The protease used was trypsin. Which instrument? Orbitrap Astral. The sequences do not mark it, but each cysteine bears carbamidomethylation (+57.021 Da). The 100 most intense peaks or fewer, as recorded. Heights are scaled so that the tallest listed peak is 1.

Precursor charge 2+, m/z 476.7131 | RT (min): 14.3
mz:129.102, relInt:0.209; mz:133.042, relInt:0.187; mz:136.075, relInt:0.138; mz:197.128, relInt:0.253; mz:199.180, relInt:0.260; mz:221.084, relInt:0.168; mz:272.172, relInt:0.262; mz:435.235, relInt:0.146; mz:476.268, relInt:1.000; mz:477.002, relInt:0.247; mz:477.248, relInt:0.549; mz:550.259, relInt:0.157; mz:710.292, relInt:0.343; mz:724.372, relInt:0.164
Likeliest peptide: EICDYPR (0.99)
Precursor error: -0.4 ppm
Intensity explained: 30%
Cleavages seen: 4 of 6
Measured neutral mass: 951.412 Da
Fragment matches:
- y2, 272.172
- y3, 435.235
- y4, 550.259
- y5, 710.292
- imm C(cam), 133.042
- imm Y, 136.075